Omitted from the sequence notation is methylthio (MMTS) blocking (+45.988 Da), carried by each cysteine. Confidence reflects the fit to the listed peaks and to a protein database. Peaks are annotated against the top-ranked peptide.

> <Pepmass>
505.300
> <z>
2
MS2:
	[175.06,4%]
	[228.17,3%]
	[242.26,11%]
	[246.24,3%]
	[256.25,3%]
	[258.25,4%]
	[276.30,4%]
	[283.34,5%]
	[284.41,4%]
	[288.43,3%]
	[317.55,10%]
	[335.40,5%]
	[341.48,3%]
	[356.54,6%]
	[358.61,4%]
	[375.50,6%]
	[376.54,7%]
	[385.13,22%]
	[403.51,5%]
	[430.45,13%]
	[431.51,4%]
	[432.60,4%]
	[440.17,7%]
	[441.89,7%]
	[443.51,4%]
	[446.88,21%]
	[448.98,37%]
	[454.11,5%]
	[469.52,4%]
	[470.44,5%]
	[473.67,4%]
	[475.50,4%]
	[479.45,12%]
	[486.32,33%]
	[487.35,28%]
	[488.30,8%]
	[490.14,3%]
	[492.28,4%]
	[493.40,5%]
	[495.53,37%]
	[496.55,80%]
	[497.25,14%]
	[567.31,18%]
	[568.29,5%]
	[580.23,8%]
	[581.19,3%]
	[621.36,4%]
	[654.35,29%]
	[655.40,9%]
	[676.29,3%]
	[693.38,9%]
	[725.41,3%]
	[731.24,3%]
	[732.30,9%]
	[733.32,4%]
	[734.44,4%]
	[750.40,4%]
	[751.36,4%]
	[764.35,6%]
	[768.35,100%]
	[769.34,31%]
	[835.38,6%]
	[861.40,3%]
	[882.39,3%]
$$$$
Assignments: 175.06 = y1 | 246.24 = y2 | 430.45 = y4 | 567.31 = y5 | 654.35 = y6 | 768.35 = y7 | 385.13 = y7^2 | 448.98 = y8^2 | 242.26 = b2 | 580.23 = b5 | 693.38 = b6 | 764.35 = b7 | 835.38 = b8 | 228.17 = y2-H2O | 750.40 = y7-H2O | 676.29 = b6-NH3 | 496.55 = precursor-H2O^2 | 497.25 = precursor-NH3^2 | 431.51 = y4 M+1 | 568.29 = y5 M+1 | 581.19 = b5 M+1 | 655.40 = y6 M+1 | 769.34 = y7 M+1
Plausible peptides:
#1 LKNSHLAAR - very strong
Modified residues: none
Formula: C43H76N16O12
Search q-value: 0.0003
Source protein: peptide-methionine (S)-S-oxide reductase (BEMITA_LOCUS7584, A0A9P0AB00)
Residues: 185-193
Taxon: Bemisia tabaci
Neutral mass: 1008.585 Da
Residues the ladder does not order: none

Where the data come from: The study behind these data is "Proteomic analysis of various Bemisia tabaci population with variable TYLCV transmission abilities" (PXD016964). This one is from Bemisia tabaci. Conditions of this sample: material: whole adult insects; medium: cotton seedlings. Cleaved with trypsin. Data were collected on LTQ Orbitrap Velos. Expect fragment mass errors of up to 0.5 m/z.